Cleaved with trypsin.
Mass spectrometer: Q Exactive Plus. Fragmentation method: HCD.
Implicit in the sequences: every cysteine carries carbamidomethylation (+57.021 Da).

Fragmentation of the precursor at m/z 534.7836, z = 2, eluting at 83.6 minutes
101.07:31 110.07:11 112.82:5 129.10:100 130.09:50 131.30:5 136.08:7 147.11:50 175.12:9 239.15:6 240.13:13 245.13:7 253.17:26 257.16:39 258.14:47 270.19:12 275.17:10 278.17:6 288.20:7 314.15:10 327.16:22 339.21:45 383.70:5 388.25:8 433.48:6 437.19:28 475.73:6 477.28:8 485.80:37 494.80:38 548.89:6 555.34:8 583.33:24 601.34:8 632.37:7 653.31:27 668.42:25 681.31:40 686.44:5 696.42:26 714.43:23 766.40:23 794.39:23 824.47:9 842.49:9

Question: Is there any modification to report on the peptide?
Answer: The answer is yes: phosphorylation on S3.

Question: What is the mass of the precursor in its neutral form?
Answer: Applying (m/z − 1.00728) × 2 yields 1067.553 Da.

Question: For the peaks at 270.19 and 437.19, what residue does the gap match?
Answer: The gap amounts to 167.00; the matching residue is serine (S) with phosphorylation at residue mass 167.00.

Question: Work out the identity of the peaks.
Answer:
* 147.11 = y1 +K
* 275.17 = y2 +Q
* 388.25 = y3 +L
* 270.19 = b2 +LR
* 437.19 = b3 +S[Phospho]
* 681.31 = b5 +PF
* 794.39 = b6 +L
* 129.10 = y1-H2O
* 130.09 = y1-NH3
* 257.16 = y2-H2O
* 258.14 = y2-NH3
* 253.17 = b2-NH3
* 339.21 = b3-H3PO4
* 583.33 = b5-H3PO4
* 696.42 = b6-H3PO4
* 653.31 = a5
* 766.40 = a6
* 485.80 = parent-H3PO4^2+
* 245.13 = int PF
* 101.07 = Q immonium

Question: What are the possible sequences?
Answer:
1. LRS[Phospho]PFLQK (confidence 0.99)

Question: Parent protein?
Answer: Drebrin-like protein (DBNL, Q9UJU6), residues 281 to 288.

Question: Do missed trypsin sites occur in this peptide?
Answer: Yes, 1: after R2.

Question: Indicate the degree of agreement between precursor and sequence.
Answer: The calculated value is m/z 534.7837, and the resulting error is -0.2 ppm.

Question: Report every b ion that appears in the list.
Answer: b2, b3, b5 and b6.